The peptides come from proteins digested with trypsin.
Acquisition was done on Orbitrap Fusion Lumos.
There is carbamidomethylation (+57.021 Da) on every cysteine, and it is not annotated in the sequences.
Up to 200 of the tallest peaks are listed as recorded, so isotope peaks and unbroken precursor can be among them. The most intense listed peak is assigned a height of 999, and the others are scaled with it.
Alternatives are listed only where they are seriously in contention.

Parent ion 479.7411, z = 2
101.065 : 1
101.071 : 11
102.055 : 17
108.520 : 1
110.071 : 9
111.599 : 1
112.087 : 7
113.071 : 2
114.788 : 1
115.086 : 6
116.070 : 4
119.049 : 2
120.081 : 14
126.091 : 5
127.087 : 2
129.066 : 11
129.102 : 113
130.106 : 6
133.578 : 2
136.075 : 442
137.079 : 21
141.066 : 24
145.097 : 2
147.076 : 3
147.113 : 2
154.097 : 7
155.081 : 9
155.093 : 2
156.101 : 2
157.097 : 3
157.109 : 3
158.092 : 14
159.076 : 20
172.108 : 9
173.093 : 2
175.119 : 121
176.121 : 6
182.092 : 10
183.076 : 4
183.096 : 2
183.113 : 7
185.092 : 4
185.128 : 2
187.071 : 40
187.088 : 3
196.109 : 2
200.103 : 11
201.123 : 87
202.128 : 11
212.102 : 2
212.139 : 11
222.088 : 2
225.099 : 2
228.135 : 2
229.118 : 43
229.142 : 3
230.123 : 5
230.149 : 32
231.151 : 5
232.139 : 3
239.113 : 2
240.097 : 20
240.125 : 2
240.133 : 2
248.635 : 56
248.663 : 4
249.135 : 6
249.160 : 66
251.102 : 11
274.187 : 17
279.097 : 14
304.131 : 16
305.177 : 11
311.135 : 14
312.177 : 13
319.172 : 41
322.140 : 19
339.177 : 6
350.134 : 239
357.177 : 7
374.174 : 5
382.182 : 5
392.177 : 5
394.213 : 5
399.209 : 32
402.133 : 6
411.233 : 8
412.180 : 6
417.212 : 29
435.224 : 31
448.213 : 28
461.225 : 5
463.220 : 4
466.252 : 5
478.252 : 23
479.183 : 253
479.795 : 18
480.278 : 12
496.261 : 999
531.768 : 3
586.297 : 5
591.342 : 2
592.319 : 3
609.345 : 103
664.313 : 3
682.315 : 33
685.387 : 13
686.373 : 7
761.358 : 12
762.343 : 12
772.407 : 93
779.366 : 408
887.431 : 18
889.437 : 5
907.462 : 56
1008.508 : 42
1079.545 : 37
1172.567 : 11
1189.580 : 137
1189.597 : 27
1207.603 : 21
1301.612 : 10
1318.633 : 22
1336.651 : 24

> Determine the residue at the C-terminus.
Residue: arginine (R).

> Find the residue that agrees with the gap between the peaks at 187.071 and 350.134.
The peaks are 163.063 apart, matching tyrosine (Y) with residue mass 163.063.

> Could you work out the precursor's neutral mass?
The calculation (m/z − 1.00728) × 2 returns 957.468 Da.

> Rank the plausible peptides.
- ADYIPSHR (very high)

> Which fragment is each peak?
110.07 immonium H | 112.09 immonium R-NH3 | 136.08 immonium Y | 137.08 immonium Y isotope | 157.10 PS-CO internal | 157.11 y1-H2O | 158.09 y1-NH3 | 159.08 a2 | 175.12 y1 | 176.12 y1 isotope | 185.09 PS internal | 187.07 b2 | 225.10 SH internal | 248.64 y4++ | 249.14 y4++ isotope | 251.10 DY-CO internal | 279.10 DY internal | 305.18 y5++ | 312.18 y2 | 322.14 a3 | 350.13 b3 | 382.18 y3-NH3 | 392.18 DYI internal | 399.21 y3 | 435.22 a4 | 463.22 b4 | 478.25 y4-H2O | 496.26 y4 | 592.32 y5-NH3 | 609.35 y5 | 772.41 y6 | 887.43 y7

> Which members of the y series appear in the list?
y1, y2, y3, y4, y5, y6 and y7.

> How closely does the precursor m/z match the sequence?
Against the calculated m/z of 479.7407, the error is +0.9 ppm.

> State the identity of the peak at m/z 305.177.
The ion y5++ accounts for m/z 305.177: the last 5 residues (IPSHR), charge 2+.

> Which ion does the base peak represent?
You are looking at y4 at m/z 496.261, which corresponds to the last 4 residues (PSHR), charge 1+.